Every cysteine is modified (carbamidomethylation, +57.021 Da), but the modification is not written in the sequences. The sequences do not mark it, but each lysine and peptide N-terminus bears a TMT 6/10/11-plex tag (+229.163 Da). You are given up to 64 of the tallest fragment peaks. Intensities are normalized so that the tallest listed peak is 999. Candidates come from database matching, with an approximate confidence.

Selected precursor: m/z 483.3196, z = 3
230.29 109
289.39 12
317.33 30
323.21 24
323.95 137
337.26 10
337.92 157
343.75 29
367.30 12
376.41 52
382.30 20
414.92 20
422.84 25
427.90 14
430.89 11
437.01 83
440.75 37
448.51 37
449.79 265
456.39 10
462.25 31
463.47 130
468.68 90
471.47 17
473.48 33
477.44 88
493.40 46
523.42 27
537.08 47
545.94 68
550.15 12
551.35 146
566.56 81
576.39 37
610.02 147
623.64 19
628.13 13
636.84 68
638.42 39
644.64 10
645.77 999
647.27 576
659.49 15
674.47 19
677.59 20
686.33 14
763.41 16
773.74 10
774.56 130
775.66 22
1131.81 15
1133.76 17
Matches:
- SKPTISK (prob. 99%)
PTMs: only the fixed ones
Elemental formula: C57[13C]12H121N12[15N]3O17
Precursor error: -0.6 ppm
Matched intensity: 22%
Backbone bonds with an ion: 5 of 6
Source protein: Translocon-associated protein subunit beta (PAPYR_460, A0ABQ8UXJ0)
Organism: Paratrimastix pyriformis
Precursor neutral mass: 1446.937 Da
Ions assigned: b(1)+ (317.33); b(2)++ (337.92); y(1)+ (376.41); b(4)++ (437.01); y(2)+ (463.47); p-H2O+++ (477.44); b(5)++ (493.40); b(6)++ (537.08); y(6)++ (566.56); y(3)+ (576.39); y(5)+ (774.56); y(5)+ isotope (775.66); y(6)+ (1131.81)

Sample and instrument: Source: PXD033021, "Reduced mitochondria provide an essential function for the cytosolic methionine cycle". The sample comes from Paratrimastix pyriformis. Sample conditions: material: cells; tmt channels: differential centrifugation subcellular fractions (LOPIT). Protease: trypsin. Fragmentation by CID; spectra measured on Orbitrap Fusion. Fragments were measured at unit resolution, so match them within 0.5 m/z.